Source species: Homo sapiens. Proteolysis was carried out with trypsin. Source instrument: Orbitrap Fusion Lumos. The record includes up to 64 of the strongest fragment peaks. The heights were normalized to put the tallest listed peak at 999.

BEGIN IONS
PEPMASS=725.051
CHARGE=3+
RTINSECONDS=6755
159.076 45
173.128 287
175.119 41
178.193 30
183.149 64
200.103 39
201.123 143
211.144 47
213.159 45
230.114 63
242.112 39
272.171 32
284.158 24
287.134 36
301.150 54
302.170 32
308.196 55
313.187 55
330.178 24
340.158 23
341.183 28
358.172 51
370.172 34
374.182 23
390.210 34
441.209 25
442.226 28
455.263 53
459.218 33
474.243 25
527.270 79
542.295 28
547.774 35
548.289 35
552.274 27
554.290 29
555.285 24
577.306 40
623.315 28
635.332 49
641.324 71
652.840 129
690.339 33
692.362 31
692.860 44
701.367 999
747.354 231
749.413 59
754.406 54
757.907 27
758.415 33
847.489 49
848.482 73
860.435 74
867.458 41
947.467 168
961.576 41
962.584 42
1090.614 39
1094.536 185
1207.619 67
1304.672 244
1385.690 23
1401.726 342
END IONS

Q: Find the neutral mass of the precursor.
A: 2172.131 Da, the result of (m/z minus 1.00728) times 3.

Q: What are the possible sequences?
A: SLTGTQALPPLFSLGYHQSR, probability 0.99

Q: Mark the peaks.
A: 701.367 [y12 2+], 1401.726 [y12], 173.128 [a2], 1304.672 [y11], 747.354 [y6], 1094.536 [y9], 947.467 [y8], 201.123 [b2], 652.840 [y11 2+], 527.270 [y4], 860.435 [y7], 641.324 [b7-H2O], 1207.619 [y10], 183.149 [internal LP-CO], 230.114 [internal TQ], 308.196 [internal LPP], 313.187 [internal QAL], 301.150 [internal TQA], 754.406 [b8-H2O], 455.263 [internal PPLF], 358.172 [internal GTQA], 211.144 [internal LP], 159.076 [internal TG], 692.860 [y12-NH3 2+], 175.119 [y1], 200.103 [internal QA], 287.134 [internal GTQ], 547.774 [y9 2+], 390.210 [y3], 690.339 [y5], 758.415 [y13 2+ M+1], 302.170 [b3], 692.362 [y12-H2O 2+], 341.183 [b4-H2O], 542.295 [internal PPLFS], 442.226 [b5-H2O], 757.907 [y13 2+], 474.243 [y8 2+], 284.158 [b3-H2O], 374.182 [y6 2+]

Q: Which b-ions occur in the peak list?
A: b2 and b3.

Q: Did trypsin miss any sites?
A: Zero missed sites.

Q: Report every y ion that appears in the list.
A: y1, y3, y4, y5, y6, y7, y8, y9, y10, y11, y12 and y13.

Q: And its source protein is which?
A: Neutral alpha-glucosidase AB (GANAB, Q14697), residues 381 to 400.